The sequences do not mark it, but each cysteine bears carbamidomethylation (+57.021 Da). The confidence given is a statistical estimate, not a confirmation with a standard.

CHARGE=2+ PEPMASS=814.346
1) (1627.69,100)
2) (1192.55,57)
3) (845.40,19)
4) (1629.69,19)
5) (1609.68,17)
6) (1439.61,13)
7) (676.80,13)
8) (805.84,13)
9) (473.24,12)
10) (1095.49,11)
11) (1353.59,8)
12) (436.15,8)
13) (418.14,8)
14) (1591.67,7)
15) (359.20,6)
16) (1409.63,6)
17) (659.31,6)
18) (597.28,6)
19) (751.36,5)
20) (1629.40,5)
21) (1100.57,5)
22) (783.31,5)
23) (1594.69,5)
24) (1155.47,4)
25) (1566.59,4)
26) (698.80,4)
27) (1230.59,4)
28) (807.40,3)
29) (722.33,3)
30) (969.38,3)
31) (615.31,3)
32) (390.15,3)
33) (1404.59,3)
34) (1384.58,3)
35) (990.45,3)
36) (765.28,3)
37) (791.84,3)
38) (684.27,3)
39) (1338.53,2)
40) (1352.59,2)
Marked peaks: y_3+ +PDK 359.20 | y_4+ +N 473.24 | y_5+ +W 659.31 | y_6+ +W 845.40 | y_8+ +SY 1095.49 | y_9+ +P 1192.55 | y_10+ +C 1352.59 | y_10++ 676.80 | y_11+ +S 1439.61 | b_4+ 436.15 | b_7+ +PSY 783.31 | b_8+ +W 969.38 | b_9+ +W 1155.47 | y_7-H2O+ 990.45 | b_4-H2O+ 418.14 | b_7-H2O+ 765.28 | precursor-NH3++ 805.84 | precursor+ 1627.69
Matches:
1. STSCPSYWWNPDK	firm
PTMs: only the fixed ones
Elemental formula: C73H98N18O23S
Calculated monoisotopic mass: 1626.6773 Da
Bonds covered: 8 of 12
Neutral mass: 1626.677 Da

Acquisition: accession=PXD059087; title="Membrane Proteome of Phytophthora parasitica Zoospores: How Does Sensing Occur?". This sample is of Phytophthora nicotianae origin. Sample details: material: zoospore flagella membrane fraction; time: zoospore stage; medium: V8 liquid medium, then 2% water agar for 7 days, zoospores released in water; extract: membrane-enriched (Mem-PER), SDS-PAGE gel band in-gel tryptic digest. The protease used was trypsin. Tandem mass spectra were obtained on timsTOF Pro.